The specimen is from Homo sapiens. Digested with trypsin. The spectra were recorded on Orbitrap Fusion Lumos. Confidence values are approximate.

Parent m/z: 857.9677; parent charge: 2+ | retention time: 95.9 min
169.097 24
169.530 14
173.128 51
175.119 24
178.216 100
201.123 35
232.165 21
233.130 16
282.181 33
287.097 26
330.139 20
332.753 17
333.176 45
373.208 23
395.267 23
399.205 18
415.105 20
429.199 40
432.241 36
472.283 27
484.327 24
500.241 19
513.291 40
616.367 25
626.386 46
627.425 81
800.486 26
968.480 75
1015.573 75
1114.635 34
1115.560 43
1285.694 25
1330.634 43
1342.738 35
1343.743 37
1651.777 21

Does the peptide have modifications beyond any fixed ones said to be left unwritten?
No reportable modification.

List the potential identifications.
* SLATGGNVSQALALVGEK	almost certain, 99%

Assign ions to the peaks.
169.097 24 ?
169.530 14 ?
173.128 51 a2
175.119 24 ?
178.216 100 ?
201.123 35 b2
232.165 21 ?
233.130 16 ?
282.181 33 ?
287.097 26 ?
330.139 20 internal TGGN
332.753 17 ?
333.176 45 y3
373.208 23 b4
395.267 23 ?
399.205 18 ?
415.105 20 ?
429.199 40 ?
432.241 36 y4
472.283 27 ?
484.327 24 ?
500.241 19 ?
513.291 40 ?
616.367 25 y6
626.386 46 ?
627.425 81 ?
800.486 26 y8
968.480 75 b11-H2O
1015.573 75 y10
1114.635 34 y11
1115.560 43 ?
1285.694 25 y13
1330.634 43 ?
1342.738 35 y14
1343.743 37 y14 iso1
1651.777 21 ?

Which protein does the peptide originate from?
Vacuolar protein sorting-associated protein 8 homolog (VPS8, Q8N3P4), residues 454 to 471.

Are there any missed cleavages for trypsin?
Missed cleavages: none.